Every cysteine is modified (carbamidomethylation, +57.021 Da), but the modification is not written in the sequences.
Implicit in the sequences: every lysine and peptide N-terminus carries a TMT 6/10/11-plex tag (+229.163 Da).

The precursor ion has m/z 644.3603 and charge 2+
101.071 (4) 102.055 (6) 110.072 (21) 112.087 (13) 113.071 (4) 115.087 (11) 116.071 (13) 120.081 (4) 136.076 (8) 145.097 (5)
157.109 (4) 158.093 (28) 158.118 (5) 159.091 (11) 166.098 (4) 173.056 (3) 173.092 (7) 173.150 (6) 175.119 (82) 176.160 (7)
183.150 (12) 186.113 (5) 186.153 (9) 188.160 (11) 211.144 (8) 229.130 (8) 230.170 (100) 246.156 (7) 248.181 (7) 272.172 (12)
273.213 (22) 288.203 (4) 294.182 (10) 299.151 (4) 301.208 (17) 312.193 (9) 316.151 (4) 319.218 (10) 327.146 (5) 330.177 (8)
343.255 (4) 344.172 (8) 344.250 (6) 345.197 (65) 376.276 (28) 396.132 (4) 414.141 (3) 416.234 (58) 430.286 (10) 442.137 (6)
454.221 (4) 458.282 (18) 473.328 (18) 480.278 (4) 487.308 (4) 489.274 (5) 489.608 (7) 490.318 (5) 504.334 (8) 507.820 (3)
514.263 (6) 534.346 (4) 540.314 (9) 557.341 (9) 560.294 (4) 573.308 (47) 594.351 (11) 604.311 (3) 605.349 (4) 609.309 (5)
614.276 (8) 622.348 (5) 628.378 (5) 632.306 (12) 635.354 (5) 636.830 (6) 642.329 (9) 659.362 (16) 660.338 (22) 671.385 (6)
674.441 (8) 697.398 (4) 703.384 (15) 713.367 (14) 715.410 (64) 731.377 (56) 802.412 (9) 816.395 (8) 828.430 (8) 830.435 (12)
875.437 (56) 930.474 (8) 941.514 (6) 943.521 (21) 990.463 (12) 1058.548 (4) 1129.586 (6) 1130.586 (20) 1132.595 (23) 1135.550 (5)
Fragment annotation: y1 +R = 175.119 | y2 +A = 246.156 | y5 +PIT = 557.341 | y6 +A = 628.378 | y7 +S = 715.410 | y8 +D = 830.435 | y9 +I = 943.521 | b1 +D = 345.197 | b2 +I = 458.282 | b3 +D = 573.308 | b4 +S = 660.338 | b5 +A = 731.377 | b6 +P = 828.430 | b7 +I = 941.514 | y1-H2O = 157.109 | y1-NH3 = 158.093 | y2-NH3 = 229.130 | y3-NH3 = 330.177 | y5-NH3 = 540.314 | y7-H2O = 697.398 | b4-H2O = 642.329 | b5-H2O = 713.367 | a2 = 430.286 | a5 = 703.384 | precursor-H2O++ = 635.354 | int PIT-H2O = 294.182 | int PIT = 312.193 | int IDS = 316.151 | immonium R-NH3 = 112.087 | cleaved tag = 230.170
Potential peptides: {"DIDSAPITAR": "99%"}
Chemical formula: C52[13C]4H95N14[15N]O19; Bonds covered: 9 of 9; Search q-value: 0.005; From protein: Pyruvate kinase PKM (Pkm, P52480); Taxon: Mus musculus; Precursor neutral mass: 1286.706 Da; Cleavage: one end was not made by the enzyme; Order taken from the database: none

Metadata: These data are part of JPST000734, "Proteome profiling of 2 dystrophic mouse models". The sample was sourced from Mus musculus. Experimental condition: strain: C57BL/6 background; material: tibialis anterior muscle; health: mixed: healthy and Duchenne muscular dystrophy models; time: 16 weeks of age; multiplexed genotypes: wild type, mdx, mdx52 (3 mice each); fraction: IEF fraction 22. The proteins were cleaved with trypsin. The spectra come from Q Exactive, and fragmentation was by HCD.